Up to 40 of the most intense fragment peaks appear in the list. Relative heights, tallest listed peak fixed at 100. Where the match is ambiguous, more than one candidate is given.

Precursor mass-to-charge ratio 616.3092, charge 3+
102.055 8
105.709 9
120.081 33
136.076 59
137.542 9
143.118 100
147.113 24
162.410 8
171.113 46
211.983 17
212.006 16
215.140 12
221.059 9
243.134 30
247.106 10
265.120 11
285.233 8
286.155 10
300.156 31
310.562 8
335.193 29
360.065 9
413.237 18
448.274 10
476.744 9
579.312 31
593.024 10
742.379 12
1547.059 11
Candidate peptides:
1. GIELIEYADTYMLSTK 0.99
Calculated mass: 1845.9070 Da; Precursor error: -0.7 ppm; Explained intensity: 72%; Cleavages seen: 8 of 15; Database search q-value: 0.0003; Measured neutral mass: 1845.906 Da
Fragment annotation:
| m/z | ion |
|---|---|
| 147.113 | y1 +K |
| 335.193 | y3 +ST |
| 448.274 | y4 +L |
| 579.312 | y5 +M |
| 742.379 | y6 +Y |
| 171.113 | b2 +GI |
| 300.156 | b3 +E |
| 413.237 | b4 +L |
| 143.118 | a2 |
| 215.140 | IE-28 internal |
| 243.134 | IE internal |
| 247.106 | TY-18 internal |
| 265.120 | TY internal |
| 102.055 | imm E |
| 136.076 | imm Y |

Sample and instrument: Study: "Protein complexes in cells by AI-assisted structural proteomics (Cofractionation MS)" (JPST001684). Sample species: Bacillus subtilis subsp. subtilis str. 168. The study maps protein–protein interactions in Bacillus subtilis by combining in-cell crosslinking MS, co-fractionation MS and AlphaFold-Multimer structure prediction. In this co-fractionation dataset, lysates of cells crosslinked in vivo with DSSO and of untreated cells (three replicates each) were separated by size exclusion chromatography and fractions analysed by label-free LC-MS/MS to compare co-elution profiles. The sample: strain: 168. Proteins were cut into peptides with trypsin. The instrument was Q Exactive.